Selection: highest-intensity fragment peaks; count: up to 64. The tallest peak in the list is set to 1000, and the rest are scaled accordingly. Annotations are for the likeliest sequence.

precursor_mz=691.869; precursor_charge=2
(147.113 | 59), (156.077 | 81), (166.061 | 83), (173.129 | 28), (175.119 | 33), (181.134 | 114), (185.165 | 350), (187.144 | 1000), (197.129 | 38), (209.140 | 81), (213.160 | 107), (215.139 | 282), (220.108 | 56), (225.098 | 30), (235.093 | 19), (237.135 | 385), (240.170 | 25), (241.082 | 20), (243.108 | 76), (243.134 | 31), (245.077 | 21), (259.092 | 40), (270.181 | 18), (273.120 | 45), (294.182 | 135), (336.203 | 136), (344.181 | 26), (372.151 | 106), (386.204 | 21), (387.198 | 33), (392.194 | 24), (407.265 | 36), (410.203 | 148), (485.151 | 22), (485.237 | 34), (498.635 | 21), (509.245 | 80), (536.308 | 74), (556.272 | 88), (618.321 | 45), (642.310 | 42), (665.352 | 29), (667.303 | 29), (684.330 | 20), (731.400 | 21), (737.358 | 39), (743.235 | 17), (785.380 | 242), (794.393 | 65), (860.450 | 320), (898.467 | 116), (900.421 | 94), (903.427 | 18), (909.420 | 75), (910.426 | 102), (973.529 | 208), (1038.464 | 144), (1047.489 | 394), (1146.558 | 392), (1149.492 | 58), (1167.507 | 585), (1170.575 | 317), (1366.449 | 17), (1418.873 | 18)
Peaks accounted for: 156.08 -> y1, 243.11 -> y2, 372.15 -> y3, 485.24 -> y4, 556.27 -> y5, 684.33 -> y6, 785.38 -> y7, 898.47 -> y8, 1170.58 -> y11, 213.16 -> b2, 270.18 -> b3, 225.10 -> y2-H2O, 667.30 -> y6-NH3, 185.17 -> a2, 273.12 -> internal-GSQ, 386.20 -> internal-GSQL
Candidate: LVGSQLTQALESH
How sure: 99%
Elemental formula: C59H99N17O21
Theoretical neutral mass: 1381.7201 Da
Matched intensity: 23%
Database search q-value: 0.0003
Source protein: Mannosyl-oligosaccharide glucosidase (Mogs, Q80UM7)
Peptide ends: one end was not made by the enzyme

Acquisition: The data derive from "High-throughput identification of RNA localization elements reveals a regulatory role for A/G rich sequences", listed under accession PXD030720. The sample was obtained from Mus musculus. Sample conditions: material: RNA pull-down eluate from differentiated neuronal cell lysate; extract: desthiobiotinylated RNA affinity purification. Digested with trypsin. The measurements were made on Q Exactive HF. Multiply charged fragments may be listed at their singly charged m/z, since the data were charge-deconvoluted.